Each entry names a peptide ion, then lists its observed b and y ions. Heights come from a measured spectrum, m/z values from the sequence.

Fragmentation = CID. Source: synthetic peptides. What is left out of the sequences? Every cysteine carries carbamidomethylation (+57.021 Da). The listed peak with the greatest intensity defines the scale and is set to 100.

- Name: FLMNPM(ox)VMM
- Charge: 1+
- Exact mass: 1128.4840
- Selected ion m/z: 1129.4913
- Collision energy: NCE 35
peak_mz	Abund	Ion
506.243	2	b4
527.203	2	y4
603.296	3	b5
624.255	66	y5
738.298	18	y6
750.331	12	b6
849.400	98	b7
869.339	13	y7
980.440	100	b8

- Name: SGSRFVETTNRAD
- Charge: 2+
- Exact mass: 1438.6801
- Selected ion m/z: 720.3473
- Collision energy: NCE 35
peak_mz	Abund	Ion
361.183	2	y3
388.194	11	b4
475.226	6	y4
535.262	6	b5
576.274	10	y5
604.805	24	y10 2+
618.310	100	b11 2+
634.331	18	b6
648.321	5	y11 2+
653.829	94	b12 2+
676.831	6	y12 2+
677.321	52	y6
763.373	59	b7
806.364	28	y7
864.421	12	b8
905.432	22	y8
965.469	8	b9
1052.501	33	y9
1079.512	10	b10

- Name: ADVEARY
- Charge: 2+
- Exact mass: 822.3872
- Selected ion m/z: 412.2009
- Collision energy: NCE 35
peak_mz	Abund	Ion
182.081	21	y1
187.071	32	b2
286.140	34	b3
319.169	69	y5 2+
321.664	6	b6 2+
338.182	12	y2
376.682	3	y6 2+
486.219	5	b5
538.262	100	y4
637.330	85	y5
642.321	30	b6
752.357	4	y6

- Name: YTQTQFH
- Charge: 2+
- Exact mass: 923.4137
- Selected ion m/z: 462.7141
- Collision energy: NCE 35
peak_mz	Abund	Ion
156.077	5	y1
265.118	57	b2
303.145	18	y2
330.659	17	y5 2+
381.182	10	y6 2+
393.177	6	b3
431.204	14	y3
494.225	7	b4
532.251	54	y4
622.283	10	b5
660.310	100	y5
761.358	16	y6
769.352	3	b6